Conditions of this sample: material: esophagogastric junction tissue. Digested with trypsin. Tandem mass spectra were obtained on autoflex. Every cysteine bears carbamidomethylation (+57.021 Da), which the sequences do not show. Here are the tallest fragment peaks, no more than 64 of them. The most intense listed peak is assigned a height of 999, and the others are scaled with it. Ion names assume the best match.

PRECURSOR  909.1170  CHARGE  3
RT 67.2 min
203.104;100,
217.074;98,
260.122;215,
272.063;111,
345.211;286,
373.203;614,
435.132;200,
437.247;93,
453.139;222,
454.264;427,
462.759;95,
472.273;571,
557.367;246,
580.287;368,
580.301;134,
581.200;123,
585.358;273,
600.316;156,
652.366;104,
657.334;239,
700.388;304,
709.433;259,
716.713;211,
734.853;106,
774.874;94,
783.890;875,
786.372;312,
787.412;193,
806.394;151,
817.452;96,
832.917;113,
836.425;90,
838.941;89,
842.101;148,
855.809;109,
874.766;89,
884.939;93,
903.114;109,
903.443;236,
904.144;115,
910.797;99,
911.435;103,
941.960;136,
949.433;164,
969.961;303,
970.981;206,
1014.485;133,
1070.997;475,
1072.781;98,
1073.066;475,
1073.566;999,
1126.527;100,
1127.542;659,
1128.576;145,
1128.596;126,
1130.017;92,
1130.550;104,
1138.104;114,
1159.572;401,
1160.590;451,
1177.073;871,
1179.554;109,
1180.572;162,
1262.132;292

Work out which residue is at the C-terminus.
Histidine, i.e. H.

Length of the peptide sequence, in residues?
26 residues in total.

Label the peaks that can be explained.
y4 = 437.247 | y5 = 600.316 | y6 = 657.334 | y7 = 786.372 | y8 = 949.433 | y10 = 1159.572 | y10^2 = 580.287 | y18^2 = 969.961 | y20^2 = 1070.997 | y21^2 = 1127.542 | y22^2 = 1177.073 | y24^2 = 1262.132 | b2 = 203.104 | b3 = 260.122 | b4 = 373.203 | b5 = 472.273 | b6 = 585.358 | b7 = 700.388 | b8 = 787.412 | b16^2 = 783.890 | b23^2 = 1180.572 | b5-H2O = 454.264 | b16-H2O^2 = 774.874 | a4 = 345.211 | a6 = 557.367 | precursor-H2O^3 = 903.114 | precursor-NH3^3 = 903.443

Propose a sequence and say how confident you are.
TTGIVLDSGDGVTHNVPIYEGYALPH
Match confidence: 99%

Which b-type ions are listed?
b2, b3, b4, b5, b6, b7, b8, b16 and b23.

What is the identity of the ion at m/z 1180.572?
That peak, m/z 1180.572, is b23^2: the first 23 residues (TTGIVLDSGDGVTHNVPIYEGYA), charge 2+.